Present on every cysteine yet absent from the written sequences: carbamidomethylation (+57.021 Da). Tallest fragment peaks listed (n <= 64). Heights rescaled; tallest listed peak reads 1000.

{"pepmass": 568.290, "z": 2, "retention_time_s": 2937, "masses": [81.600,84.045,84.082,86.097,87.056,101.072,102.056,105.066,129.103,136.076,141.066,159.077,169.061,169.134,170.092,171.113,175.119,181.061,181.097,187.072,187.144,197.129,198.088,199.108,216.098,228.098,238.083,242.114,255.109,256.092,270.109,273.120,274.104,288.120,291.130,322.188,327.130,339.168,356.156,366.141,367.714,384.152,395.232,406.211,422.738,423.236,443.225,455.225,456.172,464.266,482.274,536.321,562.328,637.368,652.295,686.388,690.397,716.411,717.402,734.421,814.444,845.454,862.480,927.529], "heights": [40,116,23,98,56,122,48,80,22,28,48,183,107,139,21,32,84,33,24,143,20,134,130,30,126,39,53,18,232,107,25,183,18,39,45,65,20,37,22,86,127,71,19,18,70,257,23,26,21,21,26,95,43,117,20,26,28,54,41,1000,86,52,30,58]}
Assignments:
y1 175.12
y2 322.19
y3 423.24
y4 536.32
y5 637.37
y6 734.42
y6 2+ 367.71
y7 862.48
b2 187.07
b3 274.10
y3-NH3 406.21
y6-H2O 716.41
y7-NH3 845.45
y7-H2O 2+ 422.74
b2-H2O 169.06
b3-H2O 256.09
b4-H2O 384.15
a1 102.06
a2 159.08
internal-PT-CO 171.11
internal-PT-H2O 181.10
internal-SQ-H2O 198.09
internal-PT 199.11
internal-SQ 216.10
internal-GSQ-H2O 255.11
internal-GSQ 273.12
immonium E-H2O 84.05
immonium L/I 86.10
immonium Q 101.07
Top hit: EGSQPTITFR
P(correct): 0.99
Alternative assignments: none close
Modified residues: none
Calculated monoisotopic mass: 1134.5669 Da
Intensity explained: 72%
Cleavages seen: 8 of 9
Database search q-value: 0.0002
Order not fixed by the main ion series: E1-G2

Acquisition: Source species: Segatella baroniae B14. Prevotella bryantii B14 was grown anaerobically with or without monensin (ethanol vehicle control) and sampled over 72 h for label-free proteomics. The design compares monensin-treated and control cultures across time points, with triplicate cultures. Sample conditions: strain: B14; material: cells; medium: M2-B. Digestion: trypsin. Acquired on Q Exactive HF with HCD.